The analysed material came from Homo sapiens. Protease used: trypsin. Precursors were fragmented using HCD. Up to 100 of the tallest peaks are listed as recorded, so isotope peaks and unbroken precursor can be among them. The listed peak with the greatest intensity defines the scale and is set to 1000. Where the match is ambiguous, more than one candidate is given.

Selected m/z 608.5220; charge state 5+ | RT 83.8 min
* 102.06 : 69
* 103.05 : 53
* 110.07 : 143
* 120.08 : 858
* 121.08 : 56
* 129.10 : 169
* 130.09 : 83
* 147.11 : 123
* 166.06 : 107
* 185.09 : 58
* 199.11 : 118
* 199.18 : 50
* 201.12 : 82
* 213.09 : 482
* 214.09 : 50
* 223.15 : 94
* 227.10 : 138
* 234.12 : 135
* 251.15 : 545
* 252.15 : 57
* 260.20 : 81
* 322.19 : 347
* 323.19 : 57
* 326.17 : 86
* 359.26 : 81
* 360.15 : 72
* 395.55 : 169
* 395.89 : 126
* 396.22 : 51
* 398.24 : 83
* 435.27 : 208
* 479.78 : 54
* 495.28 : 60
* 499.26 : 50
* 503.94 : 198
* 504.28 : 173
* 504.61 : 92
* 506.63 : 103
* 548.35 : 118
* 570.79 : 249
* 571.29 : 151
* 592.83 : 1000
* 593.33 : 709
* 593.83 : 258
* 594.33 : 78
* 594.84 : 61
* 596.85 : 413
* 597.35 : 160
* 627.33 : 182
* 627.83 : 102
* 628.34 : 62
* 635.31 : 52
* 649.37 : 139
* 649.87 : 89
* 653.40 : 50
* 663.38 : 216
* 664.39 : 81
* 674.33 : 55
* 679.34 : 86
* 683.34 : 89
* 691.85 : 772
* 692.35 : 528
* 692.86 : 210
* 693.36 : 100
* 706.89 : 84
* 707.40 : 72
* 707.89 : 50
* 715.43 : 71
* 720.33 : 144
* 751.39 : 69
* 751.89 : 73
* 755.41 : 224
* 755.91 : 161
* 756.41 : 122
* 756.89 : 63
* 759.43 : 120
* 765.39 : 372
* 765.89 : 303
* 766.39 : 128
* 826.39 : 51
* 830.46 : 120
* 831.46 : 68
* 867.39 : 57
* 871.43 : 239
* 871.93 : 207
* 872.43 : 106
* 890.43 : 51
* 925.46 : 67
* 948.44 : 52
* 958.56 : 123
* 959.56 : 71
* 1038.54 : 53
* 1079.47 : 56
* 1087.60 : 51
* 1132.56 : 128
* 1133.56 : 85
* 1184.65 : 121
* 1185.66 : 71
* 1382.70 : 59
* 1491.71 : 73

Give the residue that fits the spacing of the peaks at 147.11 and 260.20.
A gap of 113.09 fits leucine or isoleucine (L/I), residue mass 113.08.

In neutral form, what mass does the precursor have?
With 1.00728 as the proton mass, (m/z − 1.00728) × 5 = 3037.574 Da.

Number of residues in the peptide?
26 residues in total.

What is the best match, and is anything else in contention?
LHAIIDPNHEIEFPDIPEKDLQDVLK
Confidence: confident, 99%

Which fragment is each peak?
ion	m/z
y(10)++	592.83
immonium F	120.08
b(12)++	691.85
y(10)++ M+1	593.33
b(2)+	251.15
b(12)++ M+1	692.35
internal DP	213.09
b(13)++	765.39
b(3)+	322.19
b(13)++ M+1	765.89
y(10)++ M+2	593.83
b(10)++	570.79
b(15)++	871.43
y(13)++	755.41
b(6)+	663.38
b(12)++ M+2	692.86
b(4)+	435.27
b(15)++ M+1	871.93
y(13)+++	503.94
b(11)++	627.33
y(13)+++ M+1	504.28
y(10)+++	395.55
y(1)-H2O+	129.10
y(13)++ M+1	755.91
b(10)++ M+1	571.29
internal PNHEIE	720.33
immonium H	110.07
y(11)++	649.37
internal PE	227.10
b(13)++ M+2	766.39
y(10)+++ M+1	395.89
y(8)+	958.56
y(1)+	147.11
y(13)++ M+2	756.41
y(10)+	1184.65
y(7)+	830.46
internal PE-CO	199.11
b(5)+	548.35
b(15)++ M+2	872.43
b(11)++ M+1	627.83
b(12)++ M+3	693.36
a(2)+	223.15
y(13)+++ M+2	504.61
y(11)++ M+1	649.87
b(12)-NH3++	683.34
internal IDP	326.17
y(12)++	706.89
y(1)-NH3+	130.09
y(3)+	359.26
b(6)+ M+1	664.39
y(2)+	260.20
y(10)++ M+3	594.33
internal FPD	360.15
y(6)+	715.43
y(8)+ M+1	959.56
y(10)+ M+1	1185.66
immonium E	102.06
y(7)+ M+1	831.46
b(11)++ M+2	628.34
b(12)+	1382.70
internal DP-CO	185.09
b(2)+ M+1	252.15
b(3)+ M+1	323.19
immonium F M+1	121.08
y(8)++	479.78
y(10)+++ M+2	396.22
y(9)+	1087.60
internal DP M+1	214.09

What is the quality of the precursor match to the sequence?
The theoretical value, m/z 608.5225, yields a relative error of -0.8 ppm.

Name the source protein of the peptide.
Dual specificity protein kinase TTK (TTK, P33981), residues 744 to 769.